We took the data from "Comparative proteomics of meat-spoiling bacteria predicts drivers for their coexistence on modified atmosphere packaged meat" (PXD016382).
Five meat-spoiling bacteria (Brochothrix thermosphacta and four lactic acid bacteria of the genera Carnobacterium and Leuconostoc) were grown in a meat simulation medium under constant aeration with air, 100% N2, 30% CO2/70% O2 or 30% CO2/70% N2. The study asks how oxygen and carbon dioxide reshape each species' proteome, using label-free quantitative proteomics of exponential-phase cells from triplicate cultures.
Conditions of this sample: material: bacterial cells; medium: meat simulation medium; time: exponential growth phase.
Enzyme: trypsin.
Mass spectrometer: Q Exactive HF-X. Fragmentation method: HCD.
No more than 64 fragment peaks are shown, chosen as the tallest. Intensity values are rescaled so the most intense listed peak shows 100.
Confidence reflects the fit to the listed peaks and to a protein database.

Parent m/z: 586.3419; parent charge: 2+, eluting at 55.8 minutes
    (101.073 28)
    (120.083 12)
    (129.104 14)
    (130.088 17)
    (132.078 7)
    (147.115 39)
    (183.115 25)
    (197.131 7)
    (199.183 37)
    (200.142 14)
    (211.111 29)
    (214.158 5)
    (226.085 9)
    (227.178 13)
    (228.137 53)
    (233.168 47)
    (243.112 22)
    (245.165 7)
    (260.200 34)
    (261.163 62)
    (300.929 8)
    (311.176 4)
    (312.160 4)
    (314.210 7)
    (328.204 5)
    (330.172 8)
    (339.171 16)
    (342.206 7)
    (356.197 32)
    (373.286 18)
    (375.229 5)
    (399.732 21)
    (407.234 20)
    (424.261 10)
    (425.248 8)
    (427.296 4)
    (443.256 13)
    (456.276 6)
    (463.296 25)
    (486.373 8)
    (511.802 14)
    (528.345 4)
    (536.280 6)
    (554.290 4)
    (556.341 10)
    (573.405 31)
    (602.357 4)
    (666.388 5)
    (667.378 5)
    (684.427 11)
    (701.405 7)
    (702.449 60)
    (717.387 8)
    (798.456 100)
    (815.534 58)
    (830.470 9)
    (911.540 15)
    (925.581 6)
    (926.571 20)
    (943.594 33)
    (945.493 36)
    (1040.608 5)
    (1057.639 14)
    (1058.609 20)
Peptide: ILDLDNLDLK
Certainty: near certain, 99%
Modifications: none; Chemical formula: C52H90N12O18; Share of listed intensity explained: 19%; Residues the ladder does not order: N6-L7
Peak identities:
    (101.073 28) unknown
    (120.083 12) unknown
    (129.104 14) y1-H2O
    (130.088 17) y1-NH3
    (132.078 7) unknown
    (147.115 39) y1
    (183.115 25) unknown
    (197.131 7) unknown
    (199.183 37) a2
    (200.142 14) unknown
    (211.111 29) unknown
    (214.158 5) unknown
    (226.085 9) unknown
    (227.178 13) b2
    (228.137 53) unknown
    (233.168 47) unknown
    (243.112 22) unknown
    (245.165 7) unknown
    (260.200 34) y2
    (261.163 62) unknown
    (300.929 8) unknown
    (311.176 4) unknown
    (312.160 4) unknown
    (314.210 7) a3
    (328.204 5) unknown
    (330.172 8) unknown
    (339.171 16) unknown
    (342.206 7) b3
    (356.197 32) unknown
    (373.286 18) unknown
    (375.229 5) y3
    (399.732 21) unknown
    (407.234 20) unknown
    (424.261 10) unknown
    (425.248 8) unknown
    (427.296 4) unknown
    (443.256 13) unknown
    (456.276 6) unknown
    (463.296 25) unknown
    (486.373 8) unknown
    (511.802 14) unknown
    (528.345 4) unknown
    (536.280 6) unknown
    (554.290 4) unknown
    (556.341 10) unknown
    (573.405 31) unknown
    (602.357 4) y5
    (666.388 5) unknown
    (667.378 5) unknown
    (684.427 11) unknown
    (701.405 7) unknown
    (702.449 60) unknown
    (717.387 8) y6
    (798.456 100) unknown
    (815.534 58) unknown
    (830.470 9) y7
    (911.540 15) unknown
    (925.581 6) unknown
    (926.571 20) unknown
    (943.594 33) unknown
    (945.493 36) y8
    (1040.608 5) unknown
    (1057.639 14) unknown
    (1058.609 20) unknown
Another precursor seems to contribute: LNQLESLLIK, charge 2, m/z 585.87; its peaks: b2 228.137, b3 356.197, y3 373.286, y4 486.373, y5 573.405, y6 702.449, y7 815.534, y8 943.594, y9 1057.639